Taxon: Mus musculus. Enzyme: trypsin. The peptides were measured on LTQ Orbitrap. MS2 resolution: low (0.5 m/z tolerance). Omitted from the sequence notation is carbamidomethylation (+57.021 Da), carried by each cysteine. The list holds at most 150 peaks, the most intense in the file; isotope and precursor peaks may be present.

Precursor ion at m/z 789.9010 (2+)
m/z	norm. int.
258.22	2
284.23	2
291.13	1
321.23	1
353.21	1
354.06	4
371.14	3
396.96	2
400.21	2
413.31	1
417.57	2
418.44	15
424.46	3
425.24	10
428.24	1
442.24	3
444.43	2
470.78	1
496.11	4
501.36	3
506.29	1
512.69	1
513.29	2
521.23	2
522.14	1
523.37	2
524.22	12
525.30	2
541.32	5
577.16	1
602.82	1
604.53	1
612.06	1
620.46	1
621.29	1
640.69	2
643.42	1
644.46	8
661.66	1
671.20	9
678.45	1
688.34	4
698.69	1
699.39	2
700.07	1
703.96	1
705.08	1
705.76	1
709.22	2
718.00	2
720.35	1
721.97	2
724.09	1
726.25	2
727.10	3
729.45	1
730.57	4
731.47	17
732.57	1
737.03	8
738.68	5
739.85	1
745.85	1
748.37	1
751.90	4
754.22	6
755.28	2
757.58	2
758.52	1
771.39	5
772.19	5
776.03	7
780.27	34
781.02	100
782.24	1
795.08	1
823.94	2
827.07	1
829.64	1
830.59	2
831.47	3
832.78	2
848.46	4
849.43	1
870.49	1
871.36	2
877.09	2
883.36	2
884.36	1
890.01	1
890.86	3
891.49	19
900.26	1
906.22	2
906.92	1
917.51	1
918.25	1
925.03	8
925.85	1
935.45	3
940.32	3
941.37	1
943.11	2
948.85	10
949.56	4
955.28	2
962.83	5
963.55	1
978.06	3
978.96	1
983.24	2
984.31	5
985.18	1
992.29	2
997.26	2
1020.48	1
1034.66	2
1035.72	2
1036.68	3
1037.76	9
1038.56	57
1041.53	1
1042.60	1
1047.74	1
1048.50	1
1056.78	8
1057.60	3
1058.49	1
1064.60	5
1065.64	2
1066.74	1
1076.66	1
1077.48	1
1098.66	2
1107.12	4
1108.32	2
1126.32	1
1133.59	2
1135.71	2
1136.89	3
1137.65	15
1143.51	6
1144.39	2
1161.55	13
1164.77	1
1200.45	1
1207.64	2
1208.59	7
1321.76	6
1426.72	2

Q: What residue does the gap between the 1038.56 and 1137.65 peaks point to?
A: The match is valine (V): gap 99.09, residue mass 99.07.

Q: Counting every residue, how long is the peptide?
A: The peptide is 14 residues long.

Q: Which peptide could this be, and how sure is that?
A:
1) QELAVFCSPEPPAK(+6.02) (99%)

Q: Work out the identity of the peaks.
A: 371.14 b3, 418.44 y4, 425.24 b4-NH3, 442.24 b4, 523.37 b5-H2O, 524.22 b5-NH3, 525.30 b5-NH3 13C, 541.32 b5, 644.46 y6, 688.34 b6, 731.47 y7, 732.57 y7 13C, 781.02 precursor-H2O(2+), 831.47 b7-NH3, 848.46 b7, 849.43 b7 13C, 891.49 y8, 935.45 b8, 1038.56 y9, 1133.59 a10, 1137.65 y10, 1143.51 b10-H2O, 1144.39 b10-H2O 13C, 1161.55 b10, 1208.59 y11, 1321.76 y12

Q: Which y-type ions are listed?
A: y4, y6, y7, y8, y9, y10, y11 and y12.

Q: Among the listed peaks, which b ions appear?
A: b3, b4, b5, b6, b7, b8 and b10.

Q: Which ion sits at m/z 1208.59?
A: The ion at m/z 1208.59 is y11, corresponding to the last 11 residues (AVFCSPEPPAK), charge 1+.